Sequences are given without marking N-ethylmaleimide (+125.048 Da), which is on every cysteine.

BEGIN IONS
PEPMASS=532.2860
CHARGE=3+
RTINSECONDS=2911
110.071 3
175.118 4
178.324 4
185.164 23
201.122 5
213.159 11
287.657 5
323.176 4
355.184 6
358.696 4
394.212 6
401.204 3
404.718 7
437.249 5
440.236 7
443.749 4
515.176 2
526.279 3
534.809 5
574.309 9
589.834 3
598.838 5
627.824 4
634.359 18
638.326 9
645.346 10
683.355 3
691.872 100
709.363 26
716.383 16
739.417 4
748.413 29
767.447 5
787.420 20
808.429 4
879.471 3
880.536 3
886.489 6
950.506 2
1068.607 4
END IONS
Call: QQAS[Dehydrated]IAGAVAAAHYVR, probability 80%
Assignments:
ion	m/z
b8	709.36
y7	787.42
y6	716.38
y5	645.35
b7	638.33
y4	574.31
y7++	394.21
y8	886.49
y3	437.25
y4++	287.66
b9	808.43
y1	175.12
y6++	358.70
y5++	323.18
y8++	443.75
prec-H2O+++	526.28
immonium H	110.07
b10	879.47
b11	950.51

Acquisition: The study's record names Yarrowia lipolytica and Rhodotorula toruloides. Sample details: strain: IFO0880; material: cells; method: label-free data-dependent acquisition, Orbitrap Fusion Lumos. Digestion enzyme: trypsin. Dissociation method: HCD.